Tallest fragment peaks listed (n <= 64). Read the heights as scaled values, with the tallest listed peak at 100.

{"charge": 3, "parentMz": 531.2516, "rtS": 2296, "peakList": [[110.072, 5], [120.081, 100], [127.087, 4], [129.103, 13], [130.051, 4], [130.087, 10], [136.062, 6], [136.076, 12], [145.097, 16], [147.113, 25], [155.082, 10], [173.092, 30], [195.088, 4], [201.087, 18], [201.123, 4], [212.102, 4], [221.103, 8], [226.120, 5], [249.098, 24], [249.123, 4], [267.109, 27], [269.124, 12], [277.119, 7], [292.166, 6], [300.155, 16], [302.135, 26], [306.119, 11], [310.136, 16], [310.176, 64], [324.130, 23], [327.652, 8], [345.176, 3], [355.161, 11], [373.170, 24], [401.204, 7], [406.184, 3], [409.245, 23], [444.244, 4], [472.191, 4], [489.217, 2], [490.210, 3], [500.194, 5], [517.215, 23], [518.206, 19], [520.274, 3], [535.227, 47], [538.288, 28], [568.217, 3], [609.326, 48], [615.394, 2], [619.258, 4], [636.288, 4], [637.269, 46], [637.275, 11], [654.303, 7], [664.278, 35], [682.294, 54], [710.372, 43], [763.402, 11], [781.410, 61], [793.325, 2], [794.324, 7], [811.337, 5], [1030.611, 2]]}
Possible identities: {"EHGPNFEATAEVYK": "very strong, 99%"}
Modifications: none | Calculated mass: 1590.7314 Da | Bonds covered: 11 of 13 | Measured neutral mass: 1590.733 Da | Residues whose order the peaks leave open: E1-H2, P4-N5
Interpreted peaks: 110.07 -> imm H | 120.08 -> imm F | 127.09 -> GP-CO internal | 129.10 -> y1-H2O | 130.09 -> y1-NH3 | 136.08 -> imm Y | 145.10 -> AT-CO internal | 147.11 -> y1 | 155.08 -> GP internal | 173.09 -> AT internal | 195.09 -> HG internal | 201.09 -> EA internal | 212.10 -> PN internal | 249.10 -> b2-H2O | 249.12 -> FE-CO internal | 267.11 -> b2 | 269.12 -> GPN internal | 277.12 -> FE internal | 292.17 -> y2-H2O | 300.16 -> AEV internal | 302.14 -> EAT internal | 306.12 -> b3-H2O | 310.18 -> y2 | 324.13 -> b3 | 373.17 -> EATA internal | 401.20 -> TAEV internal | 406.18 -> HGPN internal | 409.25 -> y3 | 517.22 -> b5-H2O | 520.27 -> y4-H2O | 535.23 -> b5 | 538.29 -> y4 | 609.33 -> y5 | 654.30 -> a6 | 664.28 -> b6-H2O | 682.29 -> b6 | 710.37 -> y6 | 763.40 -> y7-H2O | 781.41 -> y7 | 793.33 -> b7-H2O | 811.34 -> b7

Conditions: Enzyme: trypsin.